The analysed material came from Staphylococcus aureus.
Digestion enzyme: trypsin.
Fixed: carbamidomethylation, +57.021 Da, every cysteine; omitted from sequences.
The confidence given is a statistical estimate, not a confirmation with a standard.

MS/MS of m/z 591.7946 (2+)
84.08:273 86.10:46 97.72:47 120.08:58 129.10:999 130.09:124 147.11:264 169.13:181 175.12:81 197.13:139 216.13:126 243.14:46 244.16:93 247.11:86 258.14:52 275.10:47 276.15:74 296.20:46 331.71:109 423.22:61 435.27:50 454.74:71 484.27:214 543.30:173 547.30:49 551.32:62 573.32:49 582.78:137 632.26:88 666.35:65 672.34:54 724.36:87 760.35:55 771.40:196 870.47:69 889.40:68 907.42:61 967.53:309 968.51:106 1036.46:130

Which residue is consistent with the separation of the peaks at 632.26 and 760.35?
Delta = 128.09; match: lysine (K) (residue mass 128.09).

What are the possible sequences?
[-17.0265]-QYGGKDKFEK 99%

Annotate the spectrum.
y1-H2O 129.10
immonium K-NH3 84.08
y1 147.11
p-H2O 2+ 582.78
b9 1036.46
y1-NH3 130.09
b6 632.26
a2 247.11
y2 276.15
y8 2+ 454.74
b8-H2O 889.40
y5 666.35
y4 551.32
b8 907.42
y3 423.22
immonium F 120.08
b7 760.35
y2-H2O 258.14
b2 275.10
internal GGK 243.14

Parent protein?
Foldase protein PrsA (prsA, P60747), residues 91 to 100.

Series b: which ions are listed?
b2, b6, b7, b8 and b9.

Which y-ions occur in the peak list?
y1, y2, y3, y4, y5 and y8.

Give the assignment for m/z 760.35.
The peak at m/z 760.35 belongs to b7, i.e. the first 7 residues (QYGGKDK), charge 1+.